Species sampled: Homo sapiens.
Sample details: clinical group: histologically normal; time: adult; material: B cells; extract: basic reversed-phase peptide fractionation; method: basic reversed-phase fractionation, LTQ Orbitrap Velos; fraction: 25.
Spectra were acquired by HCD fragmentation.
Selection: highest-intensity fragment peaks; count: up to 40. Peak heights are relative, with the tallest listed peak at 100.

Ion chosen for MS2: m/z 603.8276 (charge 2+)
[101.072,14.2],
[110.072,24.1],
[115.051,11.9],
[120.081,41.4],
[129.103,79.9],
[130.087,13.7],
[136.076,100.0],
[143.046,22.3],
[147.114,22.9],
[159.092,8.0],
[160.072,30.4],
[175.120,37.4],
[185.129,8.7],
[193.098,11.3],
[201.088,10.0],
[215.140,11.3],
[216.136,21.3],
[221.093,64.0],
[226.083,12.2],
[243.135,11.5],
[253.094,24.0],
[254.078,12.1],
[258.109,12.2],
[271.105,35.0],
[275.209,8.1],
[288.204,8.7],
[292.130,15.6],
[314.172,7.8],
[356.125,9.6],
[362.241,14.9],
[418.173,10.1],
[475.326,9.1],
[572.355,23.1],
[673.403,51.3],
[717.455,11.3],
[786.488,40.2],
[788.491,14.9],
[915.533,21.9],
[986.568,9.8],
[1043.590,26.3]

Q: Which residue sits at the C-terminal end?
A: R, arginine.

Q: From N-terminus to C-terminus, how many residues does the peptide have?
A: Number of residues: 11.

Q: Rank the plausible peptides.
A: YGAELTANVLR (0.99)

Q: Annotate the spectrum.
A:
136.076  Imm-Y
175.120  y1+
193.098  a2+
201.088  int(AE)
215.140  int(LT)
221.093  b2+
243.135  int(EL)
258.109  int(GAE)
288.204  y2+
292.130  b3+
314.172  int(AEL)
572.355  y5+
673.403  y6+
786.488  y7+
915.533  y8+
986.568  y9+
1043.590  y10+

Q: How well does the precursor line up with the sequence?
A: We calculate m/z 603.8275, so the error is +0.2 ppm.

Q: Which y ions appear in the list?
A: y1, y2, y5, y6, y7, y8, y9 and y10.

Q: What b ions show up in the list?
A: b2 and b3.